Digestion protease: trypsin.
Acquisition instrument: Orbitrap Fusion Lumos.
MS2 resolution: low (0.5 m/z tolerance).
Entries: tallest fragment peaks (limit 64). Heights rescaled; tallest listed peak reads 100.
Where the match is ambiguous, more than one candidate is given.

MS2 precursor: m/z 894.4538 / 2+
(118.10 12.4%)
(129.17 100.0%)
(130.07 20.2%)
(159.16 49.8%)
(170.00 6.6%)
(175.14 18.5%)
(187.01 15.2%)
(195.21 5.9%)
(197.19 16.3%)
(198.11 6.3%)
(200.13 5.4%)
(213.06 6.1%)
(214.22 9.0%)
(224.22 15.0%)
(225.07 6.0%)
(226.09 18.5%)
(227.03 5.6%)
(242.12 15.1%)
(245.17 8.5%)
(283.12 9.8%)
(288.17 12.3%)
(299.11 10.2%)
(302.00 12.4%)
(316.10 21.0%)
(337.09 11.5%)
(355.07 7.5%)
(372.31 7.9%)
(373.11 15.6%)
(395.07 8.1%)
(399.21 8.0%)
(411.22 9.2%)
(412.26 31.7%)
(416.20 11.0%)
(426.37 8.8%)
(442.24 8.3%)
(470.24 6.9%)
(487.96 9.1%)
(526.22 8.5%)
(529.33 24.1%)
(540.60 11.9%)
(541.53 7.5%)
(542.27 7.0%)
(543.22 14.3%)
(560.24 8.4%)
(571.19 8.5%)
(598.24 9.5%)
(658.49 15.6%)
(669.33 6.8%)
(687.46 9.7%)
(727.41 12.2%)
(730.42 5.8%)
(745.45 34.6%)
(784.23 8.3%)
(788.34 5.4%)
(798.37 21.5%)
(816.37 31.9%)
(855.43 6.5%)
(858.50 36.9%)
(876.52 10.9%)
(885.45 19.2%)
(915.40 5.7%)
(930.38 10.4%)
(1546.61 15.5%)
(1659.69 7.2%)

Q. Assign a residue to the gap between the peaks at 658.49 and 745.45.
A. The residue matching the gap of 86.96 is serine (S), residue mass 87.03.

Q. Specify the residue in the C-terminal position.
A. R = arginine.

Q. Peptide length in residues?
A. Residue count: 15.

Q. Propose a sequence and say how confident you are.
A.
1) KLGEDEEELSELQLR (99%)

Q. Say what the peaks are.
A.
y1: 175.14
y2: 288.17
y3: 416.20
y4: 529.33
y5: 658.49
y6: 745.45
y7: 858.50
y13: 1546.61
y14: 1659.69
b2: 242.12
b3: 299.11
b5: 543.22
b8: 930.38
y3-NH3: 399.21
y6-H2O: 727.41
b2-H2O: 224.22
b4-NH3: 411.22
b5-NH3: 526.22
b7-NH3: 784.23
a2: 214.22
prec-H2O++: 885.45

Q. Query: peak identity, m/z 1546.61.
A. What appears at m/z 1546.61 is y13, namely the last 13 residues (GEDEEELSELQLR), charge 1+.

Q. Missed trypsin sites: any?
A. The missed-cleavage count is 1, with no cut after K1.

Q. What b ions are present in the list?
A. b2, b3, b5 and b8.

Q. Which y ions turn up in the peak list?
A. y1, y2, y3, y4, y5, y6, y7, y13 and y14.